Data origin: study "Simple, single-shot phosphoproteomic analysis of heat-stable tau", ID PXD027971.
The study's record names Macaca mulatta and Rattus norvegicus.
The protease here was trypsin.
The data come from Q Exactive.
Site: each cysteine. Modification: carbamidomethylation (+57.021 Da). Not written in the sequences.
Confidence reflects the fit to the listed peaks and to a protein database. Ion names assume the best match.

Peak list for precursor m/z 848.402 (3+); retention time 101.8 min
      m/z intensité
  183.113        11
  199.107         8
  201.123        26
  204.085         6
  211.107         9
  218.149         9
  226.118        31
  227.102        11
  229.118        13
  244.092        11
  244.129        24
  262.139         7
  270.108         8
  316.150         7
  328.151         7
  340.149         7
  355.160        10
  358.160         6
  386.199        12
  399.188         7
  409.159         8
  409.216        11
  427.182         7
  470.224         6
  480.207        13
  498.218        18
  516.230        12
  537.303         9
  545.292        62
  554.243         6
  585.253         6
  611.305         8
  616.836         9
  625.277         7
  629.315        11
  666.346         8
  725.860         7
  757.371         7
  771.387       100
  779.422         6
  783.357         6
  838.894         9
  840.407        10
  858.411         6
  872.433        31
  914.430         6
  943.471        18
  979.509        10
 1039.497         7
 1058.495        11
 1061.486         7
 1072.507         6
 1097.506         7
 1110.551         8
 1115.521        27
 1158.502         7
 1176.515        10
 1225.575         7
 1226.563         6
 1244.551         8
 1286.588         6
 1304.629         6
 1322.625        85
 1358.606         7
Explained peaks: y2 = 218.15, y5 = 545.29, y7 = 771.39, y7++ = 386.20, y8 = 872.43, y9 = 943.47, y10 = 1058.50, y11 = 1115.52, y12 = 1244.55, y13 = 1358.61, b2 = 229.12, b3 = 358.16, b5 = 516.23, b6 = 629.32, b7 = 757.37, b8 = 858.41, b10 = 1072.51, y11-H2O = 1097.51, y12-H2O = 1226.56, b2-H2O = 211.11, b3-H2O = 340.15, b4-H2O = 427.18, b5-H2O = 498.22, b6-H2O = 611.31, b8-H2O = 840.41, a2 = 201.12, internal TP = 199.11, internal PE = 227.10, internal NE = 244.09, internal VES = 316.15, internal TPE = 328.15, internal ATPE = 399.19, internal PEPTE = 554.24, internal PEPTEA = 625.28
Putative peptide: EVESALQTVDLNEGDATPEPTEAK
Match confidence: 0.99
Calculated monoisotopic mass: 2542.1922 Da
Bond coverage: 16 of 23
Neutral mass: 2542.184 Da